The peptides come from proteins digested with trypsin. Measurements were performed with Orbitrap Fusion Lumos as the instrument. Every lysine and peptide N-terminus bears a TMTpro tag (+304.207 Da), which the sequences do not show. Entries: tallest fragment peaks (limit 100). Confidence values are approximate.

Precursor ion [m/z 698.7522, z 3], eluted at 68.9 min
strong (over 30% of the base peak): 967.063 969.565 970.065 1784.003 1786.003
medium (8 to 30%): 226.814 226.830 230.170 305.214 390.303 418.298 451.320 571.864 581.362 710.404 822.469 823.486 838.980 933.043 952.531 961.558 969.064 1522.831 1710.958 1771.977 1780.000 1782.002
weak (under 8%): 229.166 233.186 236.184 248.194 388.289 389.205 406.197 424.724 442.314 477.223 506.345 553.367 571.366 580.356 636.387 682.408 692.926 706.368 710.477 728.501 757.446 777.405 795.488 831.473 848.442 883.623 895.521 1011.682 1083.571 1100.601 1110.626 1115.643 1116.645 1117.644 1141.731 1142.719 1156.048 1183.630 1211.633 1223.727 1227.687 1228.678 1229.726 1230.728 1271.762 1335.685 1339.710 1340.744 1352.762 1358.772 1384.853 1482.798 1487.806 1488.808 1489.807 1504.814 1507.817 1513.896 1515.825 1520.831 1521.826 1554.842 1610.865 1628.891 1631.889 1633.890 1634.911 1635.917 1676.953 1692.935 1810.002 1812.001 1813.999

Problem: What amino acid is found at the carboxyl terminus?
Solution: Lysine [K].

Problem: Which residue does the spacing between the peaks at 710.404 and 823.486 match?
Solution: The peaks are 113.082 apart, matching leucine or isoleucine (L/I) with residue mass 113.084.

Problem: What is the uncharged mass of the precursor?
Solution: With 1.00728 as the proton mass, (m/z − 1.00728) × 3 = 2093.235 Da.

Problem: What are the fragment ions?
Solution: 451.320 [y1]; 883.623 [y2]; 442.314 [y2 2+]; 1011.682 [y3]; 506.345 [y3 2+]; 1142.719 [y4]; 571.864 [y4 2+]; 1271.762 [y5]; 636.387 [y5 2+]; 1384.853 [y6]; 692.926 [y6 2+]; 1513.896 [y7]; 757.446 [y7 2+]; 1676.953 [y8]; 838.980 [y8 2+]; 418.298 [b1]; 581.362 [b2]; 710.404 [b3]; 823.486 [b4]; 952.531 [b5]; 1083.571 [b6]; 1211.633 [b7]; 822.469 [b8 2+]; 390.303 [a1]; 553.367 [a2]; 682.408 [a3]; 795.488 [a4]; 1183.630 [a7]; 406.197 [YEL internal]; 305.214 [whole tag]

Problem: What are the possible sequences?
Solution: LYELEMQKK
Chance of being right: 0.99

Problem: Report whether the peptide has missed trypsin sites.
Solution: Yes; the enzyme missed 1, after K8.